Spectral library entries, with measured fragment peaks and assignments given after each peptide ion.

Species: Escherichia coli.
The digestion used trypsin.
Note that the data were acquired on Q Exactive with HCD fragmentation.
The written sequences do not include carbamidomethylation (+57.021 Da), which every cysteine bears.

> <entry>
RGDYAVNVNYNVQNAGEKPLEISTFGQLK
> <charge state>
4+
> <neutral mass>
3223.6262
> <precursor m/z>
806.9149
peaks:
226.082:0.07,
240.134:0.08,
242.186:0.15 (y2-H2O),
243.110:0.08 (int QN),
250.118:0.09 (int NY-CO),
260.196:0.11 (y2),
278.113:0.21 (int NY),
329.156:0.16 (b3),
340.186:0.12 (int PLE),
354.139:0.07,
372.151:0.07 (int NAGE),
438.223:0.07 (b8++),
445.276:0.17 (y4),
491.224:0.07 (int NVNY),
492.221:0.14 (b4),
503.294:0.09,
535.261:0.12 (a5),
553.323:0.07,
563.257:0.62 (b5),
576.775:0.17 (b10++),
592.346:0.14 (y5),
634.330:0.24 (a6),
662.327:0.55 (b6),
668.350:0.08,
683.333:0.08 (b12++),
693.394:0.13 (y6),
748.382:0.10,
749.390:0.14,
767.420:0.11,
776.368:1.00 (b7),
780.425:0.31 (y7),
797.331:0.09,
847.443:0.23 (a8),
852.420:0.07,
866.469:0.15 (y16++),
875.437:0.26 (b8),
882.392:0.07,
893.510:0.15 (y8),
895.482:0.07,
921.490:0.07 (y17-H2O++),
921.986:0.17 (y17-NH3++),
923.465:0.08,
930.497:0.12 (y17++),
961.478:0.07,
972.452:0.07 (b9-NH3),
980.025:0.07 (y18++),
980.537:0.09,
989.478:0.49 (b9),
996.524:0.08,
1022.553:0.09 (y9),
1037.056:0.09 (y19++),
1056.562:0.07,
1067.553:0.08,
1086.533:0.07,
1118.588:0.07 (y20++),
1124.549:0.09 (a10),
1152.548:0.11 (b10),
1176.106:0.08,
1232.690:0.59 (y11),
1249.554:0.07 (b11-NH3),
1266.587:0.15 (b11),
1360.793:0.08 (y12),
1494.749:0.07,
1546.845:0.08 (y14)
$$$$
Match confidence: almost certain, 99%

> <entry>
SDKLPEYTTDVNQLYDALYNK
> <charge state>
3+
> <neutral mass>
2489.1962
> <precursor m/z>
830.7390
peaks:
185.092:0.11,
185.128:0.09 (int AL),
187.071:0.09 (int DA),
187.108:0.16,
197.128:0.10,
199.107:0.22 (int PE-CO),
203.066:0.09 (b2),
209.091:0.13 (int PE-H2O),
214.122:0.09,
214.155:0.64 (int QL-CO),
217.082:0.14 (int TD),
226.083:0.15,
226.118:0.33,
227.102:0.55 (int PE),
242.150:0.18 (int QL),
243.109:0.33 (int NQ),
244.129:0.31 (y2-NH3),
249.159:0.12 (int LY-CO),
261.156:0.72 (y2),
265.118:0.13 (int YT),
277.154:0.09 (int LY),
278.113:0.13 (int YN),
279.097:0.24 (int YD),
300.119:0.14 (int TTD-H2O),
300.155:0.25 (int DAL),
313.150:0.18 (b3-H2O),
318.129:0.17 (int TTD),
331.161:0.28 (b3),
350.135:0.47 (int YDA),
356.192:0.15 (int NQL),
390.165:0.36 (int PEY),
392.181:0.15 (int LYD),
407.193:0.14 (y3-NH3),
417.205:0.08 (b7++),
424.218:0.81 (y3),
426.235:0.57 (b4-H2O),
435.225:0.14,
444.245:1.00 (b4),
463.221:0.33 (int LYDA),
473.200:0.15,
481.192:0.12 (int YTTD),
491.212:0.17 (int PEYT),
537.303:0.33 (y4),
574.252:0.18,
608.341:0.51 (y5),
644.380:0.12,
670.347:0.21 (b6),
689.275:0.18,
707.286:0.49 (int PEYTTD),
723.368:0.50 (y6),
805.414:0.10 (a7),
806.349:0.12,
833.403:0.28 (b7),
886.429:0.95 (y7),
920.400:0.11,
934.453:0.10 (b8),
999.512:0.42 (y8),
1048.458:0.12,
1110.548:0.12 (y9-NH3),
1127.570:0.10 (y9),
1150.526:0.32 (b10),
1182.696:0.18,
1241.615:0.22 (y10),
1249.592:0.10 (b11)
$$$$
Match confidence: almost certain, 99%

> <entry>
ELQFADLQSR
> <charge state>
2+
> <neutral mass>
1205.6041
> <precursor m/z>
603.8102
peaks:
84.045:0.52 (imm E-H2O),
84.081:0.31,
86.097:1.00 (imm L/I),
101.071:0.63 (imm Q),
102.055:0.17 (a1),
110.071:0.45,
112.087:0.06 (imm R-NH3),
116.071:0.05,
120.081:0.28 (imm F),
127.087:0.04,
129.066:0.10,
129.102:0.47,
130.086:0.07,
136.076:0.29,
141.066:0.14,
141.102:0.05,
143.118:0.08,
147.113:0.09,
155.081:0.11,
158.092:0.17 (y1-NH3),
159.077:0.05 (int AD-CO),
159.092:0.15,
175.119:0.40 (y1),
183.149:0.10,
187.071:0.06 (int AD),
197.128:0.31,
201.123:0.06,
211.144:0.04,
215.139:0.40 (a2),
225.123:0.20 (b2-H2O),
226.154:0.05,
230.130:0.05,
231.113:0.11,
232.140:0.10,
242.150:0.12 (int LQ),
243.132:0.05 (b2),
249.160:0.05,
254.149:0.07,
255.109:0.04,
262.151:0.11 (y2),
284.124:0.08,
303.178:0.05,
334.139:0.05 (int FAD),
353.181:0.27 (b3-H2O),
367.161:0.05,
370.135:0.06,
371.193:0.05 (b3),
390.210:0.09 (y3),
393.139:0.07,
421.223:0.21,
473.741:0.14 (y8-H2O++),
489.256:0.14,
503.293:0.34 (y4),
618.321:0.23 (y5),
646.282:0.11,
673.380:0.06,
689.358:0.32 (y6),
744.388:0.06,
774.423:0.06,
836.424:0.33 (y7),
841.440:0.15,
947.458:0.06 (y8-NH3),
964.483:0.09 (y8),
1051.581:0.06
$$$$
Match confidence: almost certain, 99%

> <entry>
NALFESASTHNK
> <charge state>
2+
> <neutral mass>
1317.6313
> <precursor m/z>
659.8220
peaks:
96.292:0.06,
101.071:0.06,
110.071:0.35 (imm H),
113.071:0.10,
120.081:0.33 (imm F),
129.102:0.79 (y1-H2O),
130.086:0.26 (y1-NH3),
136.076:0.05,
141.066:0.17,
143.118:0.06,
147.113:0.42 (y1),
155.082:0.05,
157.134:0.09 (int AL-CO),
158.092:1.00 (a2),
175.119:0.10,
183.149:0.05,
185.128:0.07 (int AL),
186.087:0.88 (b2),
220.107:0.06,
233.164:0.20,
239.114:0.05 (int TH),
240.134:0.18,
249.122:0.07 (int FE-CO),
251.113:0.05,
252.110:0.10 (int HN),
260.197:0.20,
261.157:0.27 (y2),
271.176:0.10 (a3),
277.118:0.09 (int FE),
281.160:0.14 (b3-H2O),
282.144:0.18 (b3-NH3),
294.155:0.08,
299.171:0.83 (b3),
373.281:0.06,
381.188:0.06 (y3-NH3),
398.214:0.27 (y3),
445.277:0.06,
499.271:0.09,
510.740:0.06 (y9++),
527.208:0.15,
560.305:0.05,
586.294:0.16 (y5),
607.325:0.18,
657.332:0.15 (y6),
687.441:0.06,
711.339:0.07,
727.319:0.06,
742.300:0.23,
744.363:0.42 (y7),
760.324:0.06,
841.368:0.28,
855.392:0.13 (y8-H2O),
856.384:0.07 (y8-NH3),
873.405:0.39 (y8),
904.496:0.06,
927.424:0.08,
954.453:0.08,
955.483:0.05,
1002.466:0.05 (y9-H2O),
1003.459:0.07,
1020.473:0.55 (y9),
1026.485:0.06,
1090.547:0.09,
1133.555:0.14 (y10)
$$$$
Match confidence: almost certain, 99%